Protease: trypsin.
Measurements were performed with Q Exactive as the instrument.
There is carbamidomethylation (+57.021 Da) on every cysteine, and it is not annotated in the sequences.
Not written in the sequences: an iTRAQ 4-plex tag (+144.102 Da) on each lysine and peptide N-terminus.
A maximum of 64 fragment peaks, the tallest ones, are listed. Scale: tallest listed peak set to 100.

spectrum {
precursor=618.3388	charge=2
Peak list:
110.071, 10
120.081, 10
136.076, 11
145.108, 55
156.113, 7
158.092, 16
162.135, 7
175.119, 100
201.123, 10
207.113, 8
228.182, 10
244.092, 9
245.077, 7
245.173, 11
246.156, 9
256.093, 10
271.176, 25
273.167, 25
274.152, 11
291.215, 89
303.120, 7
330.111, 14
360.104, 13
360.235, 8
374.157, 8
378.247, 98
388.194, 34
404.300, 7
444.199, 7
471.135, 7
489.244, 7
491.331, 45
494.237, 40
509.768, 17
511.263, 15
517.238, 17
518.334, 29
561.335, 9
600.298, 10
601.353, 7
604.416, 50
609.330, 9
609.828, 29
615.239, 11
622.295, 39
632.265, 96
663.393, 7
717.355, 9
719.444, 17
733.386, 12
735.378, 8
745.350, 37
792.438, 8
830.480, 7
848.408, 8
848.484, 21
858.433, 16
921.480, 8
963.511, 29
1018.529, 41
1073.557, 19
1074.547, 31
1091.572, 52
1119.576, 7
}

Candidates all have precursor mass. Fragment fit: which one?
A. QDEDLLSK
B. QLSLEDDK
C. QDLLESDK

QDEDLLSK, option A. Series b and y, matched ions: 13 for A, 3 for B and 5 for C.

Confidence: firm, 99%
Assignments: y1 (291.215), y2 (378.247), y3 (491.331), y4 (604.416), y5 (719.444), y6 (848.484), y7 (963.511), b1 (273.167), b2 (388.194), b3 (517.238), b4 (632.265), b5 (745.350), b6 (858.433), y2-H2O (360.235), y6-H2O (830.480), b4-NH3 (615.239), a1 (245.173), a3 (489.244), a5 (717.355), parent-H2O++ (609.330), parent-NH3++ (609.828), int(LS) (201.123), int(DE) (245.077), int(DED) (360.104), intact tag (145.108)